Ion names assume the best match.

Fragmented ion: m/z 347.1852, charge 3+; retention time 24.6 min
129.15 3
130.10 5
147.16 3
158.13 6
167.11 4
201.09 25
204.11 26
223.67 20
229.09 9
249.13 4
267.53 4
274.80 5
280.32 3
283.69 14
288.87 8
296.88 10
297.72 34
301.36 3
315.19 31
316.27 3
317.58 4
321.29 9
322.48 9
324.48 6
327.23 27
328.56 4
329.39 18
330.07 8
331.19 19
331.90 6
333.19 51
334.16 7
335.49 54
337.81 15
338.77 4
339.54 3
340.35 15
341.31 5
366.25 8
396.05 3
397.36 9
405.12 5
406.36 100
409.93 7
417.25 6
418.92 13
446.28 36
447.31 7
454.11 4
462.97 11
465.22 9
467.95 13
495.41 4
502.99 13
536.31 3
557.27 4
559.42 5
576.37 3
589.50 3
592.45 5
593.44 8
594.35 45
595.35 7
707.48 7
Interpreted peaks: 130.10 is y1-NH3, 147.16 is y1, 201.09 is a2, 204.11 is y2, 223.67 is y4 2+, 229.09 is b2, 297.72 is b5 2+, 315.19 is y3-H2O, 333.19 is y3, 337.81 is y6 2+, 366.25 is b3, 397.36 is y7-H2O 2+, 406.36 is y7 2+, 418.92 is b7 2+, 446.28 is y4, 462.97 is y8 2+, 465.22 is b4, 594.35 is b5, 595.35 is b5 isotope, 707.48 is b6
Candidates, best first:
  DLHVEIEGK [near certain]
PTMs: none
Calculated monoisotopic mass: 1038.5346 Da
Mass error: -0.8 ppm
Matched intensity: 57%
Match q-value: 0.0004
Organism: Bacillus subtilis
Order not shown by the fragments: none

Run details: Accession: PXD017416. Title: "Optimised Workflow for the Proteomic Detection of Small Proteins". The material is from Bacillus subtilis subsp. subtilis str. 168. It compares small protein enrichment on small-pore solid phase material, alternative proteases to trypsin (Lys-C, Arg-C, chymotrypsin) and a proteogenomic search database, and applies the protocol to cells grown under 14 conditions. Sample details: strain: 168 trp+; material: cells (intracellular proteins); extract: Lys-C digest; method: LTQ Orbitrap Elite, CID. The proteins were cleaved with trypsin. Fragmentation | CID. Fragment masses are of low resolution, good to about 0.5 m/z.